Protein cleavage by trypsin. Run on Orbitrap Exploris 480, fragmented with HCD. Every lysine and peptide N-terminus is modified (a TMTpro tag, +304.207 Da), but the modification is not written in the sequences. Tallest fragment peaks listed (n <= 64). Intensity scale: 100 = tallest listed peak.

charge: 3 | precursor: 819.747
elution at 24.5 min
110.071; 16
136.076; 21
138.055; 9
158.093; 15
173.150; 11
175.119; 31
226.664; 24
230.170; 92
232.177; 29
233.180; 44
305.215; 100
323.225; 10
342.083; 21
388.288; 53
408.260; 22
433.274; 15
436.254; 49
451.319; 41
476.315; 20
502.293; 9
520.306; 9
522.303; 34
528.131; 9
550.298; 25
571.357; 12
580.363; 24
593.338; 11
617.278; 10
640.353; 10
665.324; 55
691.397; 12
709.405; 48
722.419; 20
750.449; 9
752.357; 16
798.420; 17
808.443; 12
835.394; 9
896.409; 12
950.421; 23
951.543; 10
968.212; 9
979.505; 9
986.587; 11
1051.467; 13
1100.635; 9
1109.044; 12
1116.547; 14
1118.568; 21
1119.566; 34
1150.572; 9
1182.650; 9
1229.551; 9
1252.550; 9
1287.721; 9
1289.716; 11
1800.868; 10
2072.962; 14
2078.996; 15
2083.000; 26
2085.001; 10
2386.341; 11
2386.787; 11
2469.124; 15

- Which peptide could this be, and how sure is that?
  MNDSM(ox)DTSNKEEK (0.99)

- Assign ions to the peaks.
  305.215 is whole tag | 408.260 is a1 | 436.254 is b1 | 451.319 is y1 | 522.303 is a2 | 550.298 is b2 | 571.357 is y4(2+) | 580.363 is y2 | 665.324 is b3 | 691.397 is y3-H2O | 709.405 is y3 | 722.419 is y7(2+) | 752.357 is b4 | 798.420 is parent-CH4SO(3+) | 835.394 is b5-CH4SO | 950.421 is b6-CH4SO | 1051.467 is b7-CH4SO | 1252.550 is b9-CH4SO

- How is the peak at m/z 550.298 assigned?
  The identity of the m/z 550.298 peak is b2: the first 2 residues (MN), charge 1+.

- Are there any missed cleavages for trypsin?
  Missed after K10; count 1.

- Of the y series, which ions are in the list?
  y1, y2, y3, y4 and y7.